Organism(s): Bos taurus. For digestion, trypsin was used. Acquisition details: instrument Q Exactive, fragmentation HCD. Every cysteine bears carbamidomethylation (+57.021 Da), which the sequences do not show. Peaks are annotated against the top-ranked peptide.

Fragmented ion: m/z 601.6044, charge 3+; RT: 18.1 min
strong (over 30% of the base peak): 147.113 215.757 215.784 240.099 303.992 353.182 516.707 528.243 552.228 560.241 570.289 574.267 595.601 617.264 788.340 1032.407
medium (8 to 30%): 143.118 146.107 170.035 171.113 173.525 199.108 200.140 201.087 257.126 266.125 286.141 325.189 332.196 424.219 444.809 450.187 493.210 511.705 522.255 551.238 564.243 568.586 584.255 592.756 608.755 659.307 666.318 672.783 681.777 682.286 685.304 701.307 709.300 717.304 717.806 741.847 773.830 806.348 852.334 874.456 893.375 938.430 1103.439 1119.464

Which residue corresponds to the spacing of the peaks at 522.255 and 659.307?
They sit 137.052 apart, and that matches histidine (H) (residue mass 137.059).

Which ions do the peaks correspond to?
147.113 y1
522.255 y5
659.307 y6
806.348 y7
893.375 y8
511.705 y9^2+
1119.464 y10
560.241 y10^2+
617.264 y11^2+
681.777 y12^2+
717.304 y13^2+
773.830 y14^2+
257.126 b2
570.289 b5
788.340 y7-18
528.243 y10-64^2+
551.238 y10-18^2+
608.755 y11-17^2+
672.783 y12-18^2+
685.304 y13-64^2+
741.847 y14-64^2+
240.099 b2-17
353.182 b3-17
424.219 b4-17
666.318 b6-18
595.601 prec-18^3+
201.087 internal-AE
717.806 y13^2+ isotope

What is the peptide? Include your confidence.
QQIAENPESM(+15.99)HSSSNK
Probability: 99%
Other possibilities: n/a